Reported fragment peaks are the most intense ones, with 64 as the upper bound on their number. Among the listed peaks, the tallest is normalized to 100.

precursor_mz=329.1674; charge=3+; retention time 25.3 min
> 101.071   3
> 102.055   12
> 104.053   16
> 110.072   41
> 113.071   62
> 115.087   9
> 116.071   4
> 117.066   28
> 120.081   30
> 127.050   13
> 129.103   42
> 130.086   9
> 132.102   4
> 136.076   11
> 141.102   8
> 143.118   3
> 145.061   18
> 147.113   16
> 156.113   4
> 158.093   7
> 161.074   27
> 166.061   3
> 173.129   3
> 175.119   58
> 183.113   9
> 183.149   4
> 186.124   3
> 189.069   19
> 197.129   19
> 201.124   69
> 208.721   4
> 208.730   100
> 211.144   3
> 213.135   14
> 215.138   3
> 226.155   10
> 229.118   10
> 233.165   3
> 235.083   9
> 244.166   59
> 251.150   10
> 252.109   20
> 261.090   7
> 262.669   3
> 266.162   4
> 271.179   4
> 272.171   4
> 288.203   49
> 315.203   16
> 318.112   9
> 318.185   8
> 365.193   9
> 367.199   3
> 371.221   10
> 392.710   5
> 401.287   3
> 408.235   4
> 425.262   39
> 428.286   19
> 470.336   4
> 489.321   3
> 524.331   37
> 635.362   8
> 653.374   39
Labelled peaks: 175.119 (y1) | 288.203 (y2) | 110.072 (immonium H) | 425.262 (y3) | 653.374 (y5) | 524.331 (y4) | 117.066 (a2) | 145.061 (b2) | 104.053 (immonium M) | 213.135 (y3(2+)) | 127.050 (b2-18) | 102.055 (immonium E) | 318.112 (int GME) | 318.185 (y5-18(2+)) | 635.362 (y5-18) | 158.093 (y1-17) | 392.710 (y6(2+)) | 271.179 (y2-17) | 408.235 (y3-17) | 262.669 (y4(2+))
Best hit: GSGMEVHLR
Probability correct: 0.99
Formula: C40H68N14O13S
Explained intensity: 38%
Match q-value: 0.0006
Neutral mass: 984.480 Da
Order taken from the database: G1-S2

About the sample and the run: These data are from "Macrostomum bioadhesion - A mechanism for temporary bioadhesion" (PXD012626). organism=Macrostomum lignano. The sample: strain: DV1; material: tail tissue; extract: deglycosylated. Enzyme: trypsin. Fragmentation: HCD; instrument: Q Exactive.